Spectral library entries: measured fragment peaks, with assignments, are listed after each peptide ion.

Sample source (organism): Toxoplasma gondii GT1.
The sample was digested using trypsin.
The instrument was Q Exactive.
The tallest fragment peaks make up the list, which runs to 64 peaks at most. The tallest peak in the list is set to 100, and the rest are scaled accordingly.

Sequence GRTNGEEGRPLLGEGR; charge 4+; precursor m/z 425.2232
120.0808/7
129.1027/19
130.0500/11
130.0861/5
136.0760/14
141.0658/6
147.1126/6
158.0925/10 = b3++
159.0767/10 = internal GE-CO
175.1192/22 = y1
183.1491/9
187.0712/11 = internal GE
197.1035/21 = b2-NH3
197.1284/13
214.1306/13 = b2
215.1138/10 = b4++
230.1567/6
232.1405/54 = y2
235.1131/7 = b5-NH3++
253.0925/6
285.6346/8
304.2769/9
332.2039/10
343.1729/13 = y3-H2O
349.1967/17
360.2352/7
361.1825/14 = y3
383.1642/6
416.7298/13
418.2046/90 = y4
429.2211/27 = b4
430.7253/9
454.2047/5
458.2498/14 = a5
468.2299/12 = b5-H2O
469.2209/10 = b5-NH3
470.7176/7 = b9-NH3++
477.7780/66 = y9++
479.2231/8
486.2425/46 = b5
487.2364/11
521.2188/7
527.7592/6 = b10++
531.2896/23 = y5
533.2951/28 = y10-H2O++
542.2996/100 = y10++
543.7839/6
553.2889/7
557.7719/6
561.7881/20
566.7787/10
570.3007/26
575.7848/23 = b11-NH3++
584.3004/22 = b11++
587.2913/7 = a6
588.8105/8
597.8142/7 = y11-H2O++
606.8228/7 = y11++
607.3187/7 = y11++ M+1
615.2877/17 = b6
707.2853/8
723.4199/5 = y7-H2O
741.4243/31 = y7
852.4562/7
Certainty: 0.99